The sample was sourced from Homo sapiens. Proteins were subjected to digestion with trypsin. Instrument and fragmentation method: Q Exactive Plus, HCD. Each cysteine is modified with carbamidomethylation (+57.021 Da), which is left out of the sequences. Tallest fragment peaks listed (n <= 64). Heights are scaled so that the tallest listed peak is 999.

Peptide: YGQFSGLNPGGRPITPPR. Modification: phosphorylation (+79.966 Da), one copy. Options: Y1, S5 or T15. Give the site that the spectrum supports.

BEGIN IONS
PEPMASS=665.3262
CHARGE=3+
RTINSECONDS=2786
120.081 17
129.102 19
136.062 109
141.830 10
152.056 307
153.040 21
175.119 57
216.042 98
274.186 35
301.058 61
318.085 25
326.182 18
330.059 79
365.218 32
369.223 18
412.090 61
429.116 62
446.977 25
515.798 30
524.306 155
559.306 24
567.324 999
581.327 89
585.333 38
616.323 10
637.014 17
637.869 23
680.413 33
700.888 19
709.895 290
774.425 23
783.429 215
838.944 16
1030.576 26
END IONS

Compatible with b3 at 429.116, y14++ at 709.895 and y15++ at 783.429: Y1. Not compatible: S5. y10++ at 524.306, y14++ at 709.895 and y15++ at 783.429 can be explained by Y1 but not by T15. The modified site is Y1, giving Y[+79.9663]GQFSGLNPGGRPITPPR.

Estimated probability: 98%
Peak assignments:
120.081  imm(F)
175.119  y1
216.042  a1
301.058  b2
369.223  y3
412.090  b3-NH3
429.116  b3
515.798  y10-NH3++
524.306  y10++
581.327  y11++
637.869  y12++
680.413  y6
700.888  y14-H2O++
709.895  y14++
774.425  y15-H2O++
783.429  y15++
838.944  y16-NH3++
1030.576  y10-NH3